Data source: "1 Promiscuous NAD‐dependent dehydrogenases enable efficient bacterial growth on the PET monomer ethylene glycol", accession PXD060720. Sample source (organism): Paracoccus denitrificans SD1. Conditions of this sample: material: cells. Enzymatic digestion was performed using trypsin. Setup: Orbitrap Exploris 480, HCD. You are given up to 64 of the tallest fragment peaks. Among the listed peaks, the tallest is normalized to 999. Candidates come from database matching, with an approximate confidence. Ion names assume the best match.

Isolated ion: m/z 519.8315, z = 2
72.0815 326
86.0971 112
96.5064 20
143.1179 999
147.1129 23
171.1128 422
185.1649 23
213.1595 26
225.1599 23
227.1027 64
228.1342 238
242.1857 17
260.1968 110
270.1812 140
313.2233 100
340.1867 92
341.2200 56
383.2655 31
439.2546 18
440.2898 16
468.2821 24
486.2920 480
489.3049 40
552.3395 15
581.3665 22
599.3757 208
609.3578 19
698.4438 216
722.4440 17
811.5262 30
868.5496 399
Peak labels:
72.0815,V immonium
86.0971,L/I immonium
143.1179,a2+
147.1129,y1+
171.1128,b2+
185.1649,int. LV-CO
213.1595,int. LV
227.1027,int. PE
228.1342,b3+
242.1857,y2-H2O+
260.1968,y2+
270.1812,int. VGL
313.2233,a4+
340.1867,int. LPE
341.2200,b4+
383.2655,int. GLVL
439.2546,int. VLPE
440.2898,b5+
468.2821,y4-H2O+
486.2920,y4+
581.3665,y5-H2O+
599.3757,y5+
698.4438,y6+
811.5262,y7+
868.5496,y8+
What it could be:
1) AVGLVLPELK, probability 0.99
Chemical formula: C49H87N11O13
Calculated mass: 1037.6485 Da
Matched intensity: 97%
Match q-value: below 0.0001
Measured neutral mass: 1037.648 Da
Order not shown by the fragments: A1-V2, P7-E8